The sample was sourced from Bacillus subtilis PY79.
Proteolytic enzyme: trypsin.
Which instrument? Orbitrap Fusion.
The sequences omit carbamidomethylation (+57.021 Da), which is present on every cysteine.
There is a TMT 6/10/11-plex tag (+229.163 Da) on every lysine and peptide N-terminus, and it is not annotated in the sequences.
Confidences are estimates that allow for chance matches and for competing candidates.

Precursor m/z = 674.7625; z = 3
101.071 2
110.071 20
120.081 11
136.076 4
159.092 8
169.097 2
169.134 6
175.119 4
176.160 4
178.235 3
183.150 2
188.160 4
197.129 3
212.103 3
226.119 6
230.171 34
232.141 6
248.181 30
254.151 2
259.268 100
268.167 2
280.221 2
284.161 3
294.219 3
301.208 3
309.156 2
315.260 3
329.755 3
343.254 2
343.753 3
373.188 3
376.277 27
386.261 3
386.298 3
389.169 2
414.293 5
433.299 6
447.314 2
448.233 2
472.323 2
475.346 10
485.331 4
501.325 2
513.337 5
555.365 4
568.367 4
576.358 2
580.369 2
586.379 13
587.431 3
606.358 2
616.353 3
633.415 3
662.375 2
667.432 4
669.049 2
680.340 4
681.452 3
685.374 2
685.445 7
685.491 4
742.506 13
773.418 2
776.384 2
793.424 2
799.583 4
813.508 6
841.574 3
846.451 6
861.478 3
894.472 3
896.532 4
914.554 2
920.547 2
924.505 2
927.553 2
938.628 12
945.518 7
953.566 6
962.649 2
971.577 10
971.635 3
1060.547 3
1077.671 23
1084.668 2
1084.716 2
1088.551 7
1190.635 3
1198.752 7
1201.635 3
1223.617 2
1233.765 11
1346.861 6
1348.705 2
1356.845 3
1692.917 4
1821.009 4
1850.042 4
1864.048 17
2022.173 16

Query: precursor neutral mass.
2021.266 Da = 3 × (m/z − 1.00728).

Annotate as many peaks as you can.
- 230.171: intact tag
- 376.277: y1
- 742.506: y5
- 586.379: b4
- 938.628: y7
- 475.346: y2
- 971.577: b8
- 685.445: b5
- 953.566: b8-H2O
- 813.508: b6
- 414.293: b2
- 568.367: b4-H2O
- 485.331: b3
- 667.432: b5-H2O
- 301.208: b1
- 386.298: a2
- 841.574: y6
- 254.151: internal-PVG
- 268.167: internal-GIP
- 101.071: Q immonium
- 1084.668: b9
- 914.554: b7

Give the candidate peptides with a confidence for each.
AIATVQTGIPVGPLVK 99%

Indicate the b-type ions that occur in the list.
b1, b2, b3, b4, b5, b6, b7, b8 and b9.

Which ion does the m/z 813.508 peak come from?
It is b6 at m/z 813.508: the first 6 residues (AIATVQ), charge 1+.

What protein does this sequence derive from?
Uncharacterized FAD-linked oxidoreductase YvdP (yvdP, O06997), residues 96 to 111.